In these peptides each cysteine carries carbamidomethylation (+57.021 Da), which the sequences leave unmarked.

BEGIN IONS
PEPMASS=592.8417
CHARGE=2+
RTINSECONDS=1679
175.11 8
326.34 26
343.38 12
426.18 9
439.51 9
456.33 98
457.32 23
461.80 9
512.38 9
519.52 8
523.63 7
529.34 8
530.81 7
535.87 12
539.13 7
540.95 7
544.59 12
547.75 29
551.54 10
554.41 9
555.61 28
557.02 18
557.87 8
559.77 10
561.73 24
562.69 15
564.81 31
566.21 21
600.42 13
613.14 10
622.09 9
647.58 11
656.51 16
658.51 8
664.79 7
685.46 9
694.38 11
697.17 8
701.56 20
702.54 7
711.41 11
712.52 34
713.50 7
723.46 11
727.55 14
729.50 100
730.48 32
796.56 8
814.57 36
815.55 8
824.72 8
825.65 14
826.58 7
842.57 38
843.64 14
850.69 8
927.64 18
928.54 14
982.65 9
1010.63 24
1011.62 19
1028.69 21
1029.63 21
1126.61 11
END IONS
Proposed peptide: RTLSAAELPAR (near certain, 99%)
Calculated mass: 1183.6673 Da; Share of listed intensity explained: 57%; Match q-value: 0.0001; From protein: Cilia and flagella associated protein 57 (CFAP57, A0A8V0ZRE1); Location: 98-108; Precursor neutral mass: 1183.669 Da; Order not fixed by the main ion series: P9-A10
Matched peaks:
175.11 → y1
326.34 → y3-NH3
343.38 → a3 or y3
456.33 → y4
457.32 → y4 isotope
512.38 → b5-NH3
529.34 → b5
600.42 → b6
656.51 → y6
711.41 → b7-H2O
712.52 → b7-NH3
713.50 → b7-NH3 isotope
727.55 → y7
729.50 → b7
730.48 → b7 isotope
796.56 → y8-H2O
814.57 → y8
815.55 → y8 isotope
825.65 → b8-NH3
826.58 → b8-NH3 isotope
842.57 → b8
843.64 → b8 isotope
927.64 → y9
928.54 → y9 isotope
982.65 → a10
1010.63 → b10
1028.69 → y10

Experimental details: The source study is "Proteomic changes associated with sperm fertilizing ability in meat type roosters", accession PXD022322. Species: Gallus gallus. Sperm proteins separated by SDS-PAGE, gel slices reduced, alkylated, trypsin digested; nanoLC (C18, 90 min gradient) on LTQ Orbitrap Velos, positive DDA, CID, triplicate injections. Experimental condition: material: spermatozoa. enzyme=trypsin. Note that the instrument was LTQ Orbitrap Velos. The fragment scans are low resolution (about ±0.5 m/z).